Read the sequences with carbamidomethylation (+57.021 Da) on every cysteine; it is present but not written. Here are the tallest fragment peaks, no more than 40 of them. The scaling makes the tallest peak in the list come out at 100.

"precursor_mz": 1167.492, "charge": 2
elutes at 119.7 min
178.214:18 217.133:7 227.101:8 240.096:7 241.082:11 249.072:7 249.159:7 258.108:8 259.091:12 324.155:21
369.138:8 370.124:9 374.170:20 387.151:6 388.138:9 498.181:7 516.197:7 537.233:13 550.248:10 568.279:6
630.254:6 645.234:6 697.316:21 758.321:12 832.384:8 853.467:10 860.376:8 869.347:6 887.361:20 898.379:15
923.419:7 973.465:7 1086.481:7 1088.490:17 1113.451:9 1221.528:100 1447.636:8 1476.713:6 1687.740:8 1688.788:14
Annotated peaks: y2 (249.072); y7 (898.379); y10 (1221.528); y12 (1447.636); b5 (630.254); b6 (758.321); b7 (887.361); b9 (1113.451); b7-18 (869.347); int. PEP (324.155); int. EEQ-18 (369.138); int. EPF (374.170); int. EEQ (387.151); int. PFEY (537.233); int. PEPPE (550.248); int. PPEPF (568.279); int. PPEPFE (697.316)
Interpretation: IEEEEQEPEPPEPFEYIDD (probable)
Modified residues: none
Molecular formula: C103H144N20O42
Monoisotopic mass: 2332.9747 Da
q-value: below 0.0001
Protein match: 26S proteasome non-ATPase regulatory subunit 1 (PSMD1, Q99460)

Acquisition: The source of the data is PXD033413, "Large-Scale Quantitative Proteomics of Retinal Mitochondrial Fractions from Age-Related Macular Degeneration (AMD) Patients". Material from Homo sapiens was analysed. Cleaved with trypsin. Instrument for these spectra: Orbitrap Fusion Lumos.